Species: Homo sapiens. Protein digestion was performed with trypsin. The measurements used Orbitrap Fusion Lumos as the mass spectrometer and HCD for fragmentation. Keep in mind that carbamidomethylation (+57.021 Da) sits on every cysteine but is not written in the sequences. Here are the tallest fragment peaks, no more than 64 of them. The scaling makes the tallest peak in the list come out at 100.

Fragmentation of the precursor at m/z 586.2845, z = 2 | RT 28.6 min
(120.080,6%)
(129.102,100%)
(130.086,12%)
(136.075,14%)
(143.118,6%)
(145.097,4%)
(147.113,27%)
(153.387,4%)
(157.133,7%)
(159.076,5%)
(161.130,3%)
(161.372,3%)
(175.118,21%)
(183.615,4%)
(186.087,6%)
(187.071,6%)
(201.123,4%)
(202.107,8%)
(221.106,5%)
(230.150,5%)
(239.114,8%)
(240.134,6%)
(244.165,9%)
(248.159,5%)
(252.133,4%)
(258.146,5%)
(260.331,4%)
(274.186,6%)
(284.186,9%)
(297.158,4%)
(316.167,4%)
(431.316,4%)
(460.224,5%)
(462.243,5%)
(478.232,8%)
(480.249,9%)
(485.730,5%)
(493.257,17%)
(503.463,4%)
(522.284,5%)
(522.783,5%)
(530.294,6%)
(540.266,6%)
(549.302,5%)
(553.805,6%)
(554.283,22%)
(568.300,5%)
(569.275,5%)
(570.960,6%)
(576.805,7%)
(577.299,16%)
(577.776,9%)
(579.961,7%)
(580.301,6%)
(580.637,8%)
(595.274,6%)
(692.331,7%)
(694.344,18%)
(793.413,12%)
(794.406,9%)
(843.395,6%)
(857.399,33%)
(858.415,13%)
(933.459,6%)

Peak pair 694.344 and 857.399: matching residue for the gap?
Gap 163.055: tyrosine (Y), residue mass 163.063.

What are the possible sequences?
GEKYVDM(ox)SVK
How sure: 99%

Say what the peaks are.
147.113 is y1, 480.249 is y4, 595.274 is y5, 694.344 is y6, 857.399 is y7, 493.257 is y8 2+, 187.071 is b2, 478.232 is b4, 577.299 is b5, 692.331 is b6, 129.102 is y1-H2O, 130.086 is y1-NH3, 462.243 is y4-H2O, 793.413 is y7-CH4SO, 297.158 is b3-H2O, 460.224 is b4-H2O, 159.076 is a2, 549.302 is a5, 577.776 is precursor-NH3 2+, 136.075 is imm(Y)

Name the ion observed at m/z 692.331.
That peak, m/z 692.331, is b6: the first 6 residues (GEKYVD), charge 1+.

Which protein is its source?
ATP synthase peripheral stalk subunit OSCP, mitochondrial (ATP5PO, P48047), residues 190 to 199.

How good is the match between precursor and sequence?
The expected m/z is 586.2868, making the error -3.9 ppm.